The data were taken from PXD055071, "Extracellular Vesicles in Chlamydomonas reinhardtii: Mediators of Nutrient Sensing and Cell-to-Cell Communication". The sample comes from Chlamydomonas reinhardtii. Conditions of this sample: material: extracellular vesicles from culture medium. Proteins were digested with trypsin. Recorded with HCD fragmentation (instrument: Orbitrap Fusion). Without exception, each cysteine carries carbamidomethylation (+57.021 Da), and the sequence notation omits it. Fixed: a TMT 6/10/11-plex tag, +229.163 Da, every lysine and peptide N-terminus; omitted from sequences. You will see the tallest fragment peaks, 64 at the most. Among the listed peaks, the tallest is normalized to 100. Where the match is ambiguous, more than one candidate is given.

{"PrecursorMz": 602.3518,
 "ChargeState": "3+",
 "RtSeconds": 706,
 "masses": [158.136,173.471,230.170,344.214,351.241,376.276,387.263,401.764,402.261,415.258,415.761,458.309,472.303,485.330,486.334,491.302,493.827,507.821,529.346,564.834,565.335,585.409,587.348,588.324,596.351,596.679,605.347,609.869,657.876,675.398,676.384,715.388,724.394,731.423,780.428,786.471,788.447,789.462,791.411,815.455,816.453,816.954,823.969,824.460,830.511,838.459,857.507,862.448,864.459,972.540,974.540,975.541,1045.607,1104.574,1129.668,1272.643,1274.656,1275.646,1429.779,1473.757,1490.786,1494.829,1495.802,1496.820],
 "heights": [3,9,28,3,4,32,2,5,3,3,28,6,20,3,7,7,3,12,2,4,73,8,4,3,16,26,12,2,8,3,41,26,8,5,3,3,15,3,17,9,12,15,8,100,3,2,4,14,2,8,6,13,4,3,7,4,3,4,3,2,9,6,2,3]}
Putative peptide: NKELADANDK
Reliability: secure, 99%
Alternatives: n/a
Mods: only the fixed ones
Backbone bonds with an ion: 9 of 9
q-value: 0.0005
Labelled peaks: 230.17 tag ion; 344.21 b1; 351.24 b2++; 376.28 y1; 415.76 b3++; 472.30 b4++; 491.30 y2; 507.82 b5++; 565.34 b6++; 588.32 y3-NH3; 596.35 p-H2O+++; 596.68 p-NH3+++; 605.35 y3; 657.88 b8++; 676.38 y4; 715.39 b9++; 731.42 y9++; 791.41 y5; 830.51 b3; 862.45 y6; 975.54 y7; 1104.57 y8; 1129.67 b6; 1429.78 b9